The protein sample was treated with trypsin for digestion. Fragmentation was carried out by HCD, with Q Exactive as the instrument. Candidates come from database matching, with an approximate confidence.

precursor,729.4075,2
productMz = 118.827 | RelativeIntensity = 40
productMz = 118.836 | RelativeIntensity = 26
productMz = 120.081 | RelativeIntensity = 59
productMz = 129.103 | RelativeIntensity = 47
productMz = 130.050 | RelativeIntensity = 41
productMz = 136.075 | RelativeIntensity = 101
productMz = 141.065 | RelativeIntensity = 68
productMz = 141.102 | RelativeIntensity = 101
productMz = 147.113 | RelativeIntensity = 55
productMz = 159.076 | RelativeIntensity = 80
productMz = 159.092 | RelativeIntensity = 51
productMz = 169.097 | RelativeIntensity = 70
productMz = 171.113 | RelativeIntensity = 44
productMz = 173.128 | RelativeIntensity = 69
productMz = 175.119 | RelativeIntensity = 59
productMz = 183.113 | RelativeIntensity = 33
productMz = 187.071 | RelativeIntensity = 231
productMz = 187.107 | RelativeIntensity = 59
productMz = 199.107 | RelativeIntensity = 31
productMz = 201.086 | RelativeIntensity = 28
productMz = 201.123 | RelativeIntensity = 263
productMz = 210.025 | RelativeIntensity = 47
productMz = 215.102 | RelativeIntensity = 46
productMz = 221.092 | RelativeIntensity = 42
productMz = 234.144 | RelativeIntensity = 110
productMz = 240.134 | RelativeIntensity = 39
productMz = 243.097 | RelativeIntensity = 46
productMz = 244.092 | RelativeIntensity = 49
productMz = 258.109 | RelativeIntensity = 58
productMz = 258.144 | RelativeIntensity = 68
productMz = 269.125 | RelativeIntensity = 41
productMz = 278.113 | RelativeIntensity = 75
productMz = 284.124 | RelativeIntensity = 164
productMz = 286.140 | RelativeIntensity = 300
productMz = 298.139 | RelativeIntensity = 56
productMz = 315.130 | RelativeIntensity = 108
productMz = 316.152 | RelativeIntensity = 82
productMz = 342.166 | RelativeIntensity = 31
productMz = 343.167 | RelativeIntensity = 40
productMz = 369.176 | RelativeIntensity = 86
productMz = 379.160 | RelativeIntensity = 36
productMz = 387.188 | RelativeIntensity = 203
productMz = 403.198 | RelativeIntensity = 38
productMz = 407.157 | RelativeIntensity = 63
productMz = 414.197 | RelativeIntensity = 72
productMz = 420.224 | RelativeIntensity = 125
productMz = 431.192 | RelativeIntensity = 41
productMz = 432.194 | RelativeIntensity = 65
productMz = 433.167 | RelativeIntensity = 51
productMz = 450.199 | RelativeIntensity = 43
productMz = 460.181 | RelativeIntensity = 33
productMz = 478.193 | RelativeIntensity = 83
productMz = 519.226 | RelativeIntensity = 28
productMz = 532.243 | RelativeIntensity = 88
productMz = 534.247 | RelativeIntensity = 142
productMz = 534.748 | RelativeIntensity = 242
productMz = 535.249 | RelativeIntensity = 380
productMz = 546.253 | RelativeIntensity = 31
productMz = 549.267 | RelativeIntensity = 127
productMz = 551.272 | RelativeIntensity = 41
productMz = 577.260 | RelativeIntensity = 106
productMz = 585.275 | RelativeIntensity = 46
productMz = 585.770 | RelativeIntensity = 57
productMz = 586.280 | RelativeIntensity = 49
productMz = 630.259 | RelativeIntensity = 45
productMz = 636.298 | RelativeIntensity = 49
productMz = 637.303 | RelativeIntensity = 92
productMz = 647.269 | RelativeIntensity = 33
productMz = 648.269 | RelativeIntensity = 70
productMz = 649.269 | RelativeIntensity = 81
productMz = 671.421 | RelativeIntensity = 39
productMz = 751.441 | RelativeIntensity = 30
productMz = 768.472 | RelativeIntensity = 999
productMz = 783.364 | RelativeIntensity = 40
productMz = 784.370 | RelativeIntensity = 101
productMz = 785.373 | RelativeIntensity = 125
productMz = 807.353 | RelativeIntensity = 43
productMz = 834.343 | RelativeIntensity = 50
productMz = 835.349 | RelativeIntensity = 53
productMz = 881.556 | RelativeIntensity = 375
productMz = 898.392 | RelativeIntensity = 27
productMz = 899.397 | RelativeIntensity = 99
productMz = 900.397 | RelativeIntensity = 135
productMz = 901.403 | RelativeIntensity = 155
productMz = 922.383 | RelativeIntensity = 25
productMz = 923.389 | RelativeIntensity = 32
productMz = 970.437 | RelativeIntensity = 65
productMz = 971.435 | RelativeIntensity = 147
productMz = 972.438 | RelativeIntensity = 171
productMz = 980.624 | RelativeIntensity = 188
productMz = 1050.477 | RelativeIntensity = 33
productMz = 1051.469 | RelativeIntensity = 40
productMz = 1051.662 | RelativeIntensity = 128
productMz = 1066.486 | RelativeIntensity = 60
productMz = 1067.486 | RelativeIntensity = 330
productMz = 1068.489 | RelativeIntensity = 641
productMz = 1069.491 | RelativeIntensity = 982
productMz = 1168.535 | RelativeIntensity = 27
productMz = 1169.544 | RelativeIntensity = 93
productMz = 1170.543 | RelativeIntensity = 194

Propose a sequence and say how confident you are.
YGGEAVIPGNIIVR - almost certain, 99%

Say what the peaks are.
immonium Y at 136.075, y1 at 175.119, b2 at 221.092, internal-GGE at 244.092, internal-GEA at 258.109, internal-PGN at 269.125, b3 at 278.113, internal-GGEA at 315.130, a4 at 379.160, b4 at 407.157, a5 at 450.199, b5-H2O at 460.181, b5 at 478.193, a6 at 549.267, b6 at 577.260, y6 at 671.421, y7-NH3 at 751.441, y7 at 768.472, y8 at 881.556, y9 at 980.624, y10 at 1051.662

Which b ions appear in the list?
b2, b3, b4, b5 and b6.

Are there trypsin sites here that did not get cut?
The peptide contains none.

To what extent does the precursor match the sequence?
The error is -2.3 ppm relative to the theoretical m/z of 729.4092.